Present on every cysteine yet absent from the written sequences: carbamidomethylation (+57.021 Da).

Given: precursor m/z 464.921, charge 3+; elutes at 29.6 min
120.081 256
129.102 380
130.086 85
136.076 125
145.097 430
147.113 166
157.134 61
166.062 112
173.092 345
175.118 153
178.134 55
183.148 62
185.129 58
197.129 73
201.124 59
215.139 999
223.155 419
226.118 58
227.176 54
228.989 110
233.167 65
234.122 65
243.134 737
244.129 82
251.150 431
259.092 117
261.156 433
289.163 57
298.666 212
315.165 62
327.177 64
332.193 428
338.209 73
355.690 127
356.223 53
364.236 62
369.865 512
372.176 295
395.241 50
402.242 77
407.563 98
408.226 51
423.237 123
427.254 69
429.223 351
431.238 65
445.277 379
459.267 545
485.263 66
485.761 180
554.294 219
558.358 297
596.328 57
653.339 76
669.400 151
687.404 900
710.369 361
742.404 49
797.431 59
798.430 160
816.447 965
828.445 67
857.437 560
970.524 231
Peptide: TALHIFGGHGLNR
Estimated confidence: 0.99
Modifications: none
Elemental formula: C62H97N21O16
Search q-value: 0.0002
Order taken from the database: none
Assignments: 120.08 immonium F; 145.10 a(2)+; 173.09 b(2)+; 175.12 y(1)+; 289.16 y(2)+; 298.67 y(5)++; 327.18 y(6)++; 355.69 y(7)++; 364.24 LHI internal; 369.87 y(10)+++; 395.24 a(4)+; 402.24 y(3)+; 407.56 y(11)+++; 423.24 b(4)+; 429.22 y(8)++; 431.24 y(12)+++; 459.27 y(4)+; 485.76 y(9)++; 554.29 y(10)++; 596.33 y(5)+; 653.34 y(6)+; 710.37 y(7)+; 797.43 b(8)+; 857.44 y(8)+; 970.52 y(9)+

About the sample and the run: Experimental condition: organism: Metallosphaera javensis and Candidatus Micrarchaeota ARM-1; material: whole cells; treatment: co-culture with symbiont ARM-1. The protease here was trypsin. Mass spectrometer: Orbitrap Exploris 480. Fragmentation method: HCD.